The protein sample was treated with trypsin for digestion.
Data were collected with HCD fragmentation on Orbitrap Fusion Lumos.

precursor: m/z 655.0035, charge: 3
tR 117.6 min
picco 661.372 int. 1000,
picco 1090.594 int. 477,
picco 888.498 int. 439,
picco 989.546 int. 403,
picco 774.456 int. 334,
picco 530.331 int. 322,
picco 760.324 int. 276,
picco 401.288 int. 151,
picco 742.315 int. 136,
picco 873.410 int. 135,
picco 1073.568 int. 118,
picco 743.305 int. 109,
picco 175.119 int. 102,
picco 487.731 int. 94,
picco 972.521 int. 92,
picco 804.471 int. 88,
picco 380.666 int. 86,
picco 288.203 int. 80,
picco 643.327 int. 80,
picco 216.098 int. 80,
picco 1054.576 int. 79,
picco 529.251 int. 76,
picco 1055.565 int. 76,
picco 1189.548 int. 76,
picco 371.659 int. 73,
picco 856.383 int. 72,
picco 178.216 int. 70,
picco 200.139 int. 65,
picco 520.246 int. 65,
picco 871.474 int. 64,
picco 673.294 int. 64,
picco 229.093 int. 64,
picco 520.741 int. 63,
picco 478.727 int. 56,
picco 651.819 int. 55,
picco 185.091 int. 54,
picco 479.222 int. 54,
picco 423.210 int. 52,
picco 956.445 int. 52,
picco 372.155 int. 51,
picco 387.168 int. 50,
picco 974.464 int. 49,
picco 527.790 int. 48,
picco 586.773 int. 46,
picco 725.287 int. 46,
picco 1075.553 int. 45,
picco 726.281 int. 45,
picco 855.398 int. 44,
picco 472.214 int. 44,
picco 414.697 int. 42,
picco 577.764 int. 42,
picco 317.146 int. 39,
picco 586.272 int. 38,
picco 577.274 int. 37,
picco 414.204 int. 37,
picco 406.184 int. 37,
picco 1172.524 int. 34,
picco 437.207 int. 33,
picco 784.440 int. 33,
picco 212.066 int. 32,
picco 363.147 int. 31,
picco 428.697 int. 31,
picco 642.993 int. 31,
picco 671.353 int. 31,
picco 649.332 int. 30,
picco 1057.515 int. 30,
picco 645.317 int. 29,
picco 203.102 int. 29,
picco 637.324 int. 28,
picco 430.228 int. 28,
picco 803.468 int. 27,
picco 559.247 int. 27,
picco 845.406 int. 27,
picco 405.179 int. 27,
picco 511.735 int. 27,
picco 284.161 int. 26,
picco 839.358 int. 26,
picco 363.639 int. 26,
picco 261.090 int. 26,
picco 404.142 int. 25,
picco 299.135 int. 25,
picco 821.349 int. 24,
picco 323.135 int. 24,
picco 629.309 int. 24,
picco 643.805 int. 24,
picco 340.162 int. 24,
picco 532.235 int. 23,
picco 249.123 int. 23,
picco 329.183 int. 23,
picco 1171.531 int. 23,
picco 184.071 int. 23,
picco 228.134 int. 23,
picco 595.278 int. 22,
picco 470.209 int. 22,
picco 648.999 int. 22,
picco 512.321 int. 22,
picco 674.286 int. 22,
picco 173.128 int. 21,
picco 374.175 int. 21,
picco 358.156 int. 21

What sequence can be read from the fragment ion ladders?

The precursor is at m/z 655.0035, its charge is 3+, and its neutral mass is 1961.989 Da.

From a start of water plus a proton (19.018), the y ions read from the C-terminal end:
y1 175.119: +156.101 = R
y2 288.203: +113.084 = L/I
y3 401.288: +113.085 = L/I
y4 530.331: +129.043 = E
y5 661.372: +131.041 = M
y6 774.456: +113.084 = L/I
y7 888.498: +114.042 = N
y8 989.546: +101.048 = T
y9 1090.594: +101.048 = T
From the last y ion to the whole peptide (MH+): 872.40 = a gap, not read here

Take a proton (1.007) as the start and read the b series from the N-terminus:
b2 229.093: +228.086 = maybe M + P, or N + N; order not shown
b4 472.214: +243.121 = maybe D + K, or R + S; order not shown
b5 559.247: +87.033 = S
b6 673.294: +114.047 = N
b7 760.324: +87.030 = S
b8 873.410: +113.086 = L/I
b9 974.464: +101.054 = T
b11 1189.548: +215.084 = maybe N + T, or Q + S; order not shown

Partial sequence: [228.086][243.121]SNSLTTNLMELLR. I and L are not distinguished.

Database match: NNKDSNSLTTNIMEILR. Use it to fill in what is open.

NN weighs 228.086, for the gap of 228.086.
KD weighs 243.122, for the gap of 243.121.
Peptide mass: 1961.984 Da (calculated).

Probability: 0.99
Explained peaks: 175.119 is y_1, 185.091 is internal TT-H2O, 200.139 is internal NI-CO, 203.102 is internal TT, 212.066 is b_2-NH3, 216.098 is internal TN, 228.134 is internal NI, 229.093 is b_2, 261.090 is internal ME, 288.203 is y_2, 299.135 is internal TTN-H2O, 317.146 is internal TTN, 329.183 is internal TNI, 340.162 is b_3-NH3, 371.659 is b_7-H2O^2, 372.155 is b_7-NH3^2, 374.175 is internal IME, 380.666 is b_7^2, 401.288 is y_3, 404.142 is internal DSNS, 428.697 is b_8-NH3^2, 430.228 is internal LTTN, 437.207 is b_8^2, 472.214 is b_4, 478.727 is b_9-H2O^2, 479.222 is b_9-NH3^2, 487.731 is b_9^2, 512.321 is y_4-H2O, 529.251 is b_10-H2O^2, 530.331 is y_4, 559.247 is b_5, 586.272 is b_11-H2O^2, 586.773 is b_11-H2O^2 iso1, 595.278 is b_11^2, 648.999 is precursor-H2O^3, 649.332 is precursor-NH3^3, 651.819 is b_12^2, 661.372 is y_5, 673.294 is b_6, 742.315 is b_7-H2O, 760.324 is b_7, 774.456 is y_6, 855.398 is b_8-H2O, 856.383 is b_8-NH3, 871.474 is y_7-NH3, 873.410 is b_8, 888.498 is y_7, 956.445 is b_9-H2O, 972.521 is y_8-NH3, 974.464 is b_9, 989.546 is y_8, 1073.568 is y_9-NH3, 1090.594 is y_9, 1171.531 is b_11-H2O, 1172.524 is b_11-NH3, 1189.548 is b_11